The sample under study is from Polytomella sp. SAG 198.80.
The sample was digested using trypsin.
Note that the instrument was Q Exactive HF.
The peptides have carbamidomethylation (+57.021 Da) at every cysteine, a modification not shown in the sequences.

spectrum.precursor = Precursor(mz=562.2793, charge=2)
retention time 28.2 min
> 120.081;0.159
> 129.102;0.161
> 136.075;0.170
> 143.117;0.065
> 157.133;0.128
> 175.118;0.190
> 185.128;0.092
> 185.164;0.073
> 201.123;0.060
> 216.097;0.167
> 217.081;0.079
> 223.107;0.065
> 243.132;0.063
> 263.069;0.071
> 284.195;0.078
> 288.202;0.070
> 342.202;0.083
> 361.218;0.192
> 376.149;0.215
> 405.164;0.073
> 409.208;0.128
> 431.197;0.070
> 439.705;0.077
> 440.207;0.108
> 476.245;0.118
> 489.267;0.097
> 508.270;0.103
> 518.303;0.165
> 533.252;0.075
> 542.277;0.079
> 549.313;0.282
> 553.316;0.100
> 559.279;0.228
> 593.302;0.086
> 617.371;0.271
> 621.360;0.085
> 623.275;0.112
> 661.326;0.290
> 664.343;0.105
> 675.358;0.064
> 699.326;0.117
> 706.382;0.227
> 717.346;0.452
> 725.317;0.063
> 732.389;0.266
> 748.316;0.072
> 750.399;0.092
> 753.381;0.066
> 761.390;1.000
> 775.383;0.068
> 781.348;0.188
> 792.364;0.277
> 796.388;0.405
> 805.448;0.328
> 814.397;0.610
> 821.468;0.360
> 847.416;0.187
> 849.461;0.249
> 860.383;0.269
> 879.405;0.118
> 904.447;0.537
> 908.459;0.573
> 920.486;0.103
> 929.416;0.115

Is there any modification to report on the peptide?
No, none.

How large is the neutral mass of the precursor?
The calculation (m/z − 1.00728) × 2 returns 1122.544 Da.

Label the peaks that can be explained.
175.12: y1 +R
549.31: y4 +VQF
664.34: y5 +D
761.39: y6 +P
908.46: y7 +F
216.10: b2 +SQ
120.08: imm. F

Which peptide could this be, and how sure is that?
* SQFPDVQFR (0.99)

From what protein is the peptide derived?
Uncharacterized protein (PPAR00522_LOCUS6147, A0A7S0YGV5, Polytomella parva), residues 85 to 93.

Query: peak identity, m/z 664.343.
Peak at m/z 664.343, assigned y5: the last 5 residues (DVQFR), charge 1+.

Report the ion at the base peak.
Identity of m/z 761.390: y6 - the last 6 residues (PDVQFR), charge 1+.